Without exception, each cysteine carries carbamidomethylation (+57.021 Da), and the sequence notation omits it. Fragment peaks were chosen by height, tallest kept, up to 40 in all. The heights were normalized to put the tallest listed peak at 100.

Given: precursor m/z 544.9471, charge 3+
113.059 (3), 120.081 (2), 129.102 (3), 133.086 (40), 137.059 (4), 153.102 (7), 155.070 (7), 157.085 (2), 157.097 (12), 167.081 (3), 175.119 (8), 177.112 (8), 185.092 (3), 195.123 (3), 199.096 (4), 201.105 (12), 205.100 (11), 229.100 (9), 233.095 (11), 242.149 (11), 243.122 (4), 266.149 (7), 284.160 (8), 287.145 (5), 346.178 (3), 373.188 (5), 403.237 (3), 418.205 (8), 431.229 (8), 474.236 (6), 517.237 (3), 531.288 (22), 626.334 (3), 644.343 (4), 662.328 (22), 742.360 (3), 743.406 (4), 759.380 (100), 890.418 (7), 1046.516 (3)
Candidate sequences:
  TMLQIGVMPMLNER, 99%
PTMs: none
Chemical formula: C69H121N19O20S3
Calculated monoisotopic mass: 1631.8197 Da
Mass error: -0.2 ppm
Explained intensity: 70%
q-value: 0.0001
From protein: Phospholipid transfer protein (PLTP, P55058)
Protein positions: 416-429
Measured neutral mass: 1631.819 Da
Peak annotations: 175.119 y_1; 418.205 y_3; 531.288 y_4; 266.149 y_4²⁺; 662.328 y_5; 759.380 y_6; 890.418 y_7; 1046.516 y_9; 233.095 b_2; 346.178 b_3; 474.236 b_4; 644.343 b_6; 743.406 b_7; 742.360 y_6-NH3; 626.334 b_6-H2O; 205.100 a_2; 129.102 internal GV-CO; 157.097 internal GV; 201.105 internal MP-CO; 229.100 internal MP; 242.149 internal LQ; 373.188 internal MLQ

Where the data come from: The sample derives from Homo sapiens. Sample conditions: material: cerebrospinal fluid. The proteins were cleaved with trypsin. MS/MS acquired on Q Exactive. Fragments with a clear isotope pattern were recalculated as singly charged ions.